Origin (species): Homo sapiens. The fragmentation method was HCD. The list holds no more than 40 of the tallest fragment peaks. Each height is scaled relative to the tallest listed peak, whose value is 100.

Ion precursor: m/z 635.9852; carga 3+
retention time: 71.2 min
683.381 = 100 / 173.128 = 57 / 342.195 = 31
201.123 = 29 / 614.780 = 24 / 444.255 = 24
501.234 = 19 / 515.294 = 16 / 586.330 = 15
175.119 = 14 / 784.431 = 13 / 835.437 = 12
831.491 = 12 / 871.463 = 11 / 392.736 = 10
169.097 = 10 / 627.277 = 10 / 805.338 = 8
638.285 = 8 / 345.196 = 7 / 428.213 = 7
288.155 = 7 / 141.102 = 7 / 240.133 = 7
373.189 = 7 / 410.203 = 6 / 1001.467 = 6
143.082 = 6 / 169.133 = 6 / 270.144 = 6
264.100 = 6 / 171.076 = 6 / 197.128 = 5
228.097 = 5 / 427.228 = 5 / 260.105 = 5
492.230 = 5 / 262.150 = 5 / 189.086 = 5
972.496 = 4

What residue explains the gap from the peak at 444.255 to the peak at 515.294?
A residue mass of 71.037, that of alanine (A), matches the observed gap of 71.039.

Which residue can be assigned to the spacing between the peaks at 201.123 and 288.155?
Between the peaks lies a gap of 87.032, matching serine (S), for which the residue mass is 87.032.

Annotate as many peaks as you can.
175.119: y1 +R; 444.255: y4 +PTA; 515.294: y5 +A; 586.330: y6 +A; 683.381: y7 +P; 342.195: y7^2; 784.431: y8 +T; 871.463: y9 +S; 201.123: b2 +SL; 288.155: b3 +S; 427.228: y4-NH3; 270.144: b3-H2O; 428.213: b5-H2O; 173.128: a2; 141.102: int PA-CO; 143.082: int AA; 169.097: int PA; 171.076: int TS-H2O; 189.086: int TS; 240.133: int PAA

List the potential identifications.
SLSSAAATGTSTSTPAAPTAR
Match confidence: very strong
Other candidates: none close

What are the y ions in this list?
y1, y4, y5, y6, y7, y8 and y9.

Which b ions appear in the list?
b2 and b3.